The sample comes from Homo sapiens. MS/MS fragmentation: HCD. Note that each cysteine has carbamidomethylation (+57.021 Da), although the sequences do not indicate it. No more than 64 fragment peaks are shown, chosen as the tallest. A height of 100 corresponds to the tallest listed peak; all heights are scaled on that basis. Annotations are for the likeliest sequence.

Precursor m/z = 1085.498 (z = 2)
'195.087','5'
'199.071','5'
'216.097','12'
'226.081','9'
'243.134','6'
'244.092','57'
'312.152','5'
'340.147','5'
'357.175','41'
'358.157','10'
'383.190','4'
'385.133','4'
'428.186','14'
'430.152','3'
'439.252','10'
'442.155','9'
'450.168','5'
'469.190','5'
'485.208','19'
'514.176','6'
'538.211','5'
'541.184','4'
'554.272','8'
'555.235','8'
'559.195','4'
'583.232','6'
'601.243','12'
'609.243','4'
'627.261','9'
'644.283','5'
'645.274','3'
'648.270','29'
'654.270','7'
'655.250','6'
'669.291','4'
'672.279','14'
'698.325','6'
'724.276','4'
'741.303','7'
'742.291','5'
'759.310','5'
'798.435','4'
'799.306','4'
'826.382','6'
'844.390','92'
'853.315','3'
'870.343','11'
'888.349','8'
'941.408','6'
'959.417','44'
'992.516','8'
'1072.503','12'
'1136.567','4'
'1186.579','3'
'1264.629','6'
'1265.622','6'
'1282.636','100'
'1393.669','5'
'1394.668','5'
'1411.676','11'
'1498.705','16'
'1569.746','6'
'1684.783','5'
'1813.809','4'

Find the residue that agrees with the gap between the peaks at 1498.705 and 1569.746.
The observed gap, 71.041, agrees with the residue mass of alanine (A), 71.037.

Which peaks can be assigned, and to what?
428.186 y4, 485.208 y5, 648.270 y6, 844.390 y8, 959.417 y9, 1072.503 y10, 1282.636 y12, 1411.676 y13, 1498.705 y14, 1569.746 y15, 1684.783 y16, 1813.809 y17, 244.092 b2, 357.175 b3, 601.243 b5, 672.279 b6, 759.310 b7, 888.349 b8, 826.382 y8-H2O, 941.408 y9-H2O, 1264.629 y12-H2O, 1393.669 y13-H2O, 226.081 b2-H2O, 340.147 b3-NH3, 469.190 b4-NH3, 583.232 b5-H2O, 654.270 b6-H2O, 655.250 b6-NH3, 741.303 b7-H2O, 742.291 b7-NH3, 870.343 b8-H2O, 216.097 a2, 644.283 a6, 195.087 int. GH, 243.134 int. EI, 312.152 int. DPV, 358.157 int. IED, 439.252 int. PLID, 554.272 int. PVYGH, 1265.622 y12-H2O iso1, 1394.668 y13-H2O iso1

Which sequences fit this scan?
NEIEDASEPLIDPVYGHGSQ - 99%

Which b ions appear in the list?
b2, b3, b5, b6, b7 and b8.

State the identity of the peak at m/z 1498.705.
Ion: y14. m/z: 1498.705. Corresponds to the last 14 residues (SEPLIDPVYGHGSQ), charge 1+.

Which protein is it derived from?
Ubiquitin carboxyl-terminal hydrolase MINDY-3 (MINDY3, Q9H8M7), residues 199 to 218.

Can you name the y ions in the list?
y4, y5, y6, y8, y9, y10, y12, y13, y14, y15, y16 and y17.